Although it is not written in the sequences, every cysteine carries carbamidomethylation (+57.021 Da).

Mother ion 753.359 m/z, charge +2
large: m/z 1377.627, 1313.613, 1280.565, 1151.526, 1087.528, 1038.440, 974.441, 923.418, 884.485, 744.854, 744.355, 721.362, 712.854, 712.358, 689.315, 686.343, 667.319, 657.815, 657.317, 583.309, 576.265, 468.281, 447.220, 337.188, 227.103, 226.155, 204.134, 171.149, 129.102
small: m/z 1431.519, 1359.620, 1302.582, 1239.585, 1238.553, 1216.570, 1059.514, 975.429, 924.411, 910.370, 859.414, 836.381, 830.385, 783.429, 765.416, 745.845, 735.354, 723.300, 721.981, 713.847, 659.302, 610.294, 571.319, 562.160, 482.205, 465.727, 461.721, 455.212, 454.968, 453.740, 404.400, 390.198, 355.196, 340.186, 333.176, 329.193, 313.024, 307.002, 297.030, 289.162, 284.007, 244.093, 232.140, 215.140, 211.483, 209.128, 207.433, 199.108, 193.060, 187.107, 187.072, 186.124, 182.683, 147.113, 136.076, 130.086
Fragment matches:
| m/z | ion |
|---|---|
| 147.113 | y1+ +K |
| 204.134 | y2+ +G |
| 333.176 | y3+ +E |
| 390.198 | y4+ +G |
| 447.220 | y5+ +G |
| 576.265 | y6+ +E |
| 723.300 | y7+ +M(+15.99) |
| 836.381 | y8+ +L |
| 923.418 | y9+ +S |
| 1038.440 | y10+ +D |
| 1151.526 | y11+ +L |
| 1280.565 | y12+ +E |
| 1377.627 | y13+ +P |
| 689.315 | y13++ |
| 226.155 | b2+ +KP |
| 355.196 | b3+ +E |
| 468.281 | b4+ +L |
| 583.309 | b5+ +D |
| 783.429 | b7+ +SL |
| 465.727 | b8++ +M(+15.99) |
| 1059.514 | b9+ +E |
| 1302.582 | b12+ +GGE |
| 1359.620 | b13+ +G |
| 129.102 | y1-H2O+ |
| 130.086 | y1-NH3+ |
| 186.124 | y2-H2O+ |
| 187.107 | y2-NH3+ |
| 659.302 | y7-CH4SO+ |
| 859.414 | y9-CH4SO+ |
| 974.441 | y10-CH4SO+ |
| 1087.528 | y11-CH4SO+ |
| 1216.570 | y12-CH4SO+ |
| 657.317 | y13-CH4SO++ |
| 209.128 | b2-NH3+ |
| 337.188 | b3-H2O+ |
| 765.416 | b7-H2O+ |
| 721.362 | p-CH4SO++ |
| 744.355 | p-H2O++ |
| 744.854 | p-NH3++ |
| 187.072 | internal EG |
| 199.108 | internal PE-CO |
| 227.103 | internal PE |
| 244.093 | internal EGG |
| 340.186 | internal PEL |
| 455.212 | internal PELD |
| 657.815 | y13-CH4SO++ isotope |
Assignment: KPELDSLM(+15.99)EGGEGK - almost certain, 99%
Modified residues: oxidation on M8
Calculated monoisotopic mass: 1504.7079 Da
Explained intensity: 73%
Bond coverage: 13 of 13
Source protein: WD repeat-containing protein 35 (WDR35, Q9P2L0)
Protein positions: 1123-1136
Organism: Homo sapiens
Neutral mass: 1504.703 Da
Order not fixed by the main ion series: none

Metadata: This sample is of Homo sapiens origin. Digestion of the proteins employed trypsin. How were the ions fragmented? By HCD.